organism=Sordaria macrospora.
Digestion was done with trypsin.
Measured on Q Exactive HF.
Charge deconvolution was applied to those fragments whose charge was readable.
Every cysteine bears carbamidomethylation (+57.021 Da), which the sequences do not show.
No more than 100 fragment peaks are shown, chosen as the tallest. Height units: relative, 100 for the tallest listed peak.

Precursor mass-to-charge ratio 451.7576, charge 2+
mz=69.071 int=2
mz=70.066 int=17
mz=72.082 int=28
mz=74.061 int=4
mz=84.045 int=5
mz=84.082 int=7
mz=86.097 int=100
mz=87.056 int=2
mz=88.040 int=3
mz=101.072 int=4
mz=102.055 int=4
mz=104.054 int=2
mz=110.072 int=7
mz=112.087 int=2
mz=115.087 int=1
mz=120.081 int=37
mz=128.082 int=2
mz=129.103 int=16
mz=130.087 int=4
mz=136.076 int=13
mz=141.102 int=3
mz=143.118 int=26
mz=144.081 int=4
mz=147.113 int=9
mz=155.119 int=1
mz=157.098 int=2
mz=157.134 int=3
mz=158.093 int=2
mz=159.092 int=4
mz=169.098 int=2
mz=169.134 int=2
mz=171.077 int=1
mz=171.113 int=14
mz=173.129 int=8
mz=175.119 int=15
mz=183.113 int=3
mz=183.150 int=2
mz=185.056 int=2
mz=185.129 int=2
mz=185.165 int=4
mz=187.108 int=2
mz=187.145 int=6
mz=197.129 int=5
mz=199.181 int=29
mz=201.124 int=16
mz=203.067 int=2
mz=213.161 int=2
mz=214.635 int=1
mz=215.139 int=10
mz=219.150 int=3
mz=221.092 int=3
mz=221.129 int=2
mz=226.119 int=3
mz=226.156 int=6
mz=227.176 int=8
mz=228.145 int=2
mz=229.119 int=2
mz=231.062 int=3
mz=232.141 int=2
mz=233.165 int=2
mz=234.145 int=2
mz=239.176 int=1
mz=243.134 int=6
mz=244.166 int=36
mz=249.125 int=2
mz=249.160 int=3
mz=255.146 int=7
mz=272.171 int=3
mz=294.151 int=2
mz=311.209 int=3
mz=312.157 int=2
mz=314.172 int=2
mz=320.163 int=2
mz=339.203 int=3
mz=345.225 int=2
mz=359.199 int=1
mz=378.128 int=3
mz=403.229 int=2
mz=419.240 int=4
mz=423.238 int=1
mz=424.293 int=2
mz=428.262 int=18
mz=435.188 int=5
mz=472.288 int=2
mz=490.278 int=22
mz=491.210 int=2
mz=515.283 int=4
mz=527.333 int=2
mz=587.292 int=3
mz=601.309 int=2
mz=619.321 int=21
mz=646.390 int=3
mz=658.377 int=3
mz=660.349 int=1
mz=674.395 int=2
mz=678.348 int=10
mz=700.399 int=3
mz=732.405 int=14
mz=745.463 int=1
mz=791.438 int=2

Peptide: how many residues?
8 amino acid residues.

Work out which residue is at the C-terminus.
It is arginine (R).

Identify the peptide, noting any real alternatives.
AVIEAFPR - very strong, 99%

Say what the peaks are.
[(175.12, "y1"), (272.17, "y2"), (419.24, "y3"), (490.28, "y4"), (619.32, "y5"), (732.41, "y6"), (171.11, "b2"), (158.09, "y1-17"), (255.15, "y2-17"), (601.31, "y5-18"), (143.12, "a2"), (185.17, "int VI-28"), (213.16, "int VI"), (215.14, "int IE-28"), (243.13, "int IE"), (314.17, "int IEA"), (70.07, "immonium P"), (72.08, "immonium V"), (84.05, "immonium E-18"), (86.10, "immonium L/I"), (102.06, "immonium E"), (112.09, "immonium R-17"), (120.08, "immonium F")]

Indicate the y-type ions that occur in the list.
y1, y2, y3, y4, y5 and y6.